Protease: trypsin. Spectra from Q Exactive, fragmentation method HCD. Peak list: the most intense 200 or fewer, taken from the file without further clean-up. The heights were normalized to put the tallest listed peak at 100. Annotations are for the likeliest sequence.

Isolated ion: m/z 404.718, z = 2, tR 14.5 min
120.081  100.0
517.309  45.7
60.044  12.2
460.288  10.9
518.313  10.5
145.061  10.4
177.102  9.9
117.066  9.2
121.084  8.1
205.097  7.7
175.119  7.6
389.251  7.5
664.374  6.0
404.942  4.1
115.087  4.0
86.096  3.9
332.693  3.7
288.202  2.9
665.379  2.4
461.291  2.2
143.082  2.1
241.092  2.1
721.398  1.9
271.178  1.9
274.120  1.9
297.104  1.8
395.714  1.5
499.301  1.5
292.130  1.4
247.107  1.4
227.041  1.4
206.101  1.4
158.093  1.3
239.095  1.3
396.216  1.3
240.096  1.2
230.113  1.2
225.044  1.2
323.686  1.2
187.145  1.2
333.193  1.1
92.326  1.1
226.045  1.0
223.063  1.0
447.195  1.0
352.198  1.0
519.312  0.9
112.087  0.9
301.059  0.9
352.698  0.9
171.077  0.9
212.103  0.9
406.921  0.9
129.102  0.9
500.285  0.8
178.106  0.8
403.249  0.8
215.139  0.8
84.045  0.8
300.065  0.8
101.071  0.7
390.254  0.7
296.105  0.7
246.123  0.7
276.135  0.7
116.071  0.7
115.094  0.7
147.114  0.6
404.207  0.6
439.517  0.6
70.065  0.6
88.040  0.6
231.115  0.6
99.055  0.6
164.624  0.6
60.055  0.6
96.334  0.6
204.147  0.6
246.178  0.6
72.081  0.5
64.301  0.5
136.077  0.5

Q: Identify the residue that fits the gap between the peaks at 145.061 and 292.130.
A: The spacing comes out at 147.069. That corresponds to phenylalanine (F), residue mass 147.068.

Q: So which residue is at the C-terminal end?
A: Arginine, R.

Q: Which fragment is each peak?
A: 120.08: immonium F, 517.31: y5, 60.04: a1, 460.29: y4, 518.31: y5 isotope, 145.06: b2, 177.10: internal GF-CO, 117.07: a2, 121.08: immonium F isotope, 205.10: internal GF, 175.12: y1, 389.25: y3, 664.37: y6, 86.10: immonium L/I, 332.69: y6 2+, 288.20: y2, 665.38: y6 isotope, 461.29: y4 isotope, 721.40: y7, 271.18: y2-NH3, 274.12: b3-H2O, 395.71: prec-H2O 2+, 499.30: y5-H2O, 292.13: b3, 206.10: internal GF isotope, 158.09: y1-NH3, 396.22: prec-H2O 2+ isotope, 230.11: internal GAT, 323.69: y6-H2O 2+, 187.15: internal TI-CO, 333.19: y6 2+ isotope, 352.20: y7-H2O 2+, 519.31: y5 2nd isotope, 112.09: immonium R-NH3, 212.10: internal GAT-H2O, 500.29: y5-NH3, 178.11: internal GF-CO isotope, 215.14: internal TI, 390.25: y3 isotope, 276.14: internal FGA

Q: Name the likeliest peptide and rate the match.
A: SGFGATIR
Assignment confidence: 99%

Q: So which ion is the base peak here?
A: The peak at m/z 120.081 is assigned to immonium F, which represents the immonium ion of phenylalanine.

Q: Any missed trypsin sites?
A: No, none.